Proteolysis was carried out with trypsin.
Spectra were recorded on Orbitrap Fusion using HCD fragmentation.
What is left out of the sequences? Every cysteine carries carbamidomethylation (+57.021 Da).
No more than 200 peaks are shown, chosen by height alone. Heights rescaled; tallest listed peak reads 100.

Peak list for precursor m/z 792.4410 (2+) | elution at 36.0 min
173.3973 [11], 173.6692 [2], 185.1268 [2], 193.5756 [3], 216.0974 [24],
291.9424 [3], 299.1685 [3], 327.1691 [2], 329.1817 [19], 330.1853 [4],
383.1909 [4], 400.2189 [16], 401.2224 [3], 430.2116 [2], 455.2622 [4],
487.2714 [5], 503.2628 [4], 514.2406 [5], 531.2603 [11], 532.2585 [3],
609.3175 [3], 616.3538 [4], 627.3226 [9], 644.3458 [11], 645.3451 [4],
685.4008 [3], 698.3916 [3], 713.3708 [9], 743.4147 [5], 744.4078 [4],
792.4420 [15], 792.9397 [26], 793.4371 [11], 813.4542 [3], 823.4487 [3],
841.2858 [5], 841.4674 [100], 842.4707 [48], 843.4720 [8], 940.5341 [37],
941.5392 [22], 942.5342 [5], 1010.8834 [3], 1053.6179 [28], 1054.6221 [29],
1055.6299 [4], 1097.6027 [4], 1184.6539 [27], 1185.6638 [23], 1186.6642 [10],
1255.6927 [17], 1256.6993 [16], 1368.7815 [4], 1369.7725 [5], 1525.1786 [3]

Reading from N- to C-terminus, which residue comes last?
Lysine [K].

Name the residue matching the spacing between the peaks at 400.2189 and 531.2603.
A difference of 131.0414 is observed; it matches methionine (M), residue mass 131.0405.

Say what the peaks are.
185.13 int LA, 216.10 b2+, 299.17 int NLA, 329.18 b3+, 330.19 b3+ 13C, 383.19 b4-NH3+, 400.22 b4+, 401.22 b4+ 13C, 430.21 int NLAM, 487.27 y4+, 503.26 a5+, 514.24 b5-NH3+, 531.26 b5+, 532.26 b5+ 13C, 627.32 b6-NH3+, 644.35 b6+, 645.35 b6+ 13C, 743.41 b7+, 744.41 y6+, 792.44 prec++, 792.94 prec++ 13C, 793.44 prec++ 13C2, 823.45 b8-NH3+, 841.47 y7+, 842.47 y7+ 13C, 843.47 y7+ 13C2, 940.53 y8+, 941.54 y8+ 13C, 942.53 y8+ 13C2, 1053.62 y9+, 1054.62 y9+ 13C, 1055.63 y9+ 13C2, 1097.60 b10+, 1184.65 y10+, 1185.66 y10+ 13C, 1186.66 y10+ 13C2, 1255.69 y11+, 1256.70 y11+ 13C, 1368.78 y12+

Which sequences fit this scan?
TNLAMLVPTRPGWK
Probability: 99%
Could also be: n/a

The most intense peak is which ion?
m/z 841.4674 represents y7+, namely the last 7 residues (PTRPGWK), charge 1+.

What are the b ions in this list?
b2, b3, b4, b5, b6, b7 and b10.

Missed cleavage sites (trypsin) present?
There are none.